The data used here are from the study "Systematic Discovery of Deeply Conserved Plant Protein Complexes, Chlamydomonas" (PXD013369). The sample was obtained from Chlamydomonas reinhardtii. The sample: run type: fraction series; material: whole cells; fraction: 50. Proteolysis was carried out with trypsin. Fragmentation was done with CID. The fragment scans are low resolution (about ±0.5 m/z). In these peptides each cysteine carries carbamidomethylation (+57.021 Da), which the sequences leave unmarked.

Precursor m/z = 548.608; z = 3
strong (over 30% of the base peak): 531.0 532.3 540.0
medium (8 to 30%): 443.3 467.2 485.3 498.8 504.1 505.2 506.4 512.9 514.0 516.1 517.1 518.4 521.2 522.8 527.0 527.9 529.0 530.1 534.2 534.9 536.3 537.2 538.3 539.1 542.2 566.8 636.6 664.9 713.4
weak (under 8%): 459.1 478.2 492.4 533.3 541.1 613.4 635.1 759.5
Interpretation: M(+15.99)DSKHEAAGALVEAAK 90%
PTMs: oxidation on M1 | Elemental formula: C68H114N20O25S | Theoretical neutral mass: 1642.7985 Da | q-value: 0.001 | Protein match: Uncharacterized protein (CHLRE_02g099150v5, A8I1Y7) | Protein positions: 68-83
Peak labels: 517.1 (y5) | 478.2 (b4) | 613.4 (y6-NH3)